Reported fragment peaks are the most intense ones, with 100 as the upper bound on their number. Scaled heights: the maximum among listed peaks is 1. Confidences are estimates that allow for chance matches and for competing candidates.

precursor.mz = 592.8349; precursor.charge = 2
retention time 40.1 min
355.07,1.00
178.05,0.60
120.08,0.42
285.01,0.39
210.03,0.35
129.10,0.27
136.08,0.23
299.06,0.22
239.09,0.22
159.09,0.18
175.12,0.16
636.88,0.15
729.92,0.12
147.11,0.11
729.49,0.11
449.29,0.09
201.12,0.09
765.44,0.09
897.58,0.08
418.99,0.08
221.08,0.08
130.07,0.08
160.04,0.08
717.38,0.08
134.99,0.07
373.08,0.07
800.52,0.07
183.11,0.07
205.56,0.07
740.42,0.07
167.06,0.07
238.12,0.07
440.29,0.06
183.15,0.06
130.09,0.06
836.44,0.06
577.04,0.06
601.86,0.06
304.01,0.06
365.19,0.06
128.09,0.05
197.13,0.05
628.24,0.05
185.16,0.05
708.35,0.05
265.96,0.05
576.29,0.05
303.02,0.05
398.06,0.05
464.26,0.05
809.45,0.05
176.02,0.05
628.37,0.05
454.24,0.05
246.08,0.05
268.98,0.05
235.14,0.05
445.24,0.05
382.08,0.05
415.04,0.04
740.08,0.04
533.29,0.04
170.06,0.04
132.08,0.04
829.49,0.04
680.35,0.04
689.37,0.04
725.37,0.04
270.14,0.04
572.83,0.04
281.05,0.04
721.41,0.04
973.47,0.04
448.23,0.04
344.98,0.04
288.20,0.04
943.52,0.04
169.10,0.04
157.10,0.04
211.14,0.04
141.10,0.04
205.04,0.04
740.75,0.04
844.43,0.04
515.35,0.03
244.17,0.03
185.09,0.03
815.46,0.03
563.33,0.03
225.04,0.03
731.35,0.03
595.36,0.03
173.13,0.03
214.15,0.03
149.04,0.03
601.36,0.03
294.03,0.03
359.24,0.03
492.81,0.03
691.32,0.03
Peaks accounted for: y_1 +R = 175.12 | y_3 +IA = 359.24 | y_7 = 815.46 | y_8 +Q = 943.52 | a_2 = 214.15
Assignment: QLQEVLDIAR
Chance of being right: 0.90
Mods: none | Elemental formula: C51H89N15O17 | Precursor error: -0.7 ppm | Matched intensity: 3% | Source protein: Inositol hexakisphosphate and diphosphoinositol-pentakisphosphate kinase 2 (PPIP5K2, O43314) | Protein positions: 429-438 | Protein's organism: Homo sapiens | Order not fixed by the main ion series: Q1-L2, E4-D7, I8-A9

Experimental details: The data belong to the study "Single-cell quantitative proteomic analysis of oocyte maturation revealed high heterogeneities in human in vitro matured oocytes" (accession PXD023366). The biological source of the sample is Homo sapiens. Single oocytes lysed in RapiGest, reduced with DTT, alkylated with iodoacetamide, digested with trypsin, desalted on StageTips; label-free LC-MS/MS on a Q Exactive HF. Sample conditions: material: oocyte (single cell); time: metaphase II; treatment: in vitro maturation. The peptides come from proteins digested with trypsin. For these measurements the instrument was Q Exactive HF and fragmentation was done by HCD.